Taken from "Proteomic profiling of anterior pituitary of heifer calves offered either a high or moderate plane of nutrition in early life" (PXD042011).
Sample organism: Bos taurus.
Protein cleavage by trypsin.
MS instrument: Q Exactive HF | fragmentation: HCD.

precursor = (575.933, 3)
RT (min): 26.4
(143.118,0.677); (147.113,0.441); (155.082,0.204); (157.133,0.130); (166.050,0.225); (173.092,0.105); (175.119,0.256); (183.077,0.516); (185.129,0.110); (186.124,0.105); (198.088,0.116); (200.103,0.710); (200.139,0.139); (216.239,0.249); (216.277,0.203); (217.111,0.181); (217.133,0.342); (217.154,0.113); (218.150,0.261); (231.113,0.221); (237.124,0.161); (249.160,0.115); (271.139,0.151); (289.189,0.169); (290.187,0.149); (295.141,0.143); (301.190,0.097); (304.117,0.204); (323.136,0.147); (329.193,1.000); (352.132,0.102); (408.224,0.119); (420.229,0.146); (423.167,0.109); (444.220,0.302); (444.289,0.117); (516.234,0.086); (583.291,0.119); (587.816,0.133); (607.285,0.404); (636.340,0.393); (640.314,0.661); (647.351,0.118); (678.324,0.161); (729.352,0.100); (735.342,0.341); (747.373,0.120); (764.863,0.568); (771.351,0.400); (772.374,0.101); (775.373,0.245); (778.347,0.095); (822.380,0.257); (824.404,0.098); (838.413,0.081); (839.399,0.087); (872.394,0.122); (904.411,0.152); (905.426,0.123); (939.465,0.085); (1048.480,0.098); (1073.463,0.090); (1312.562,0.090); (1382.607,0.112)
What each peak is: 143.118: a1, 175.119: y1, 290.187: a2, 295.141: y5-H2O++, 329.193: y3, 444.220: y4, 516.234: b9-NH3++, 607.285: y5, 678.324: y6, 735.342: y7, 775.373: b6, 778.347: y14++, 822.380: y8, 904.411: b7, 1048.480: b9
First choice: (cam)-IFRDGEESGAYDGPR, 0.75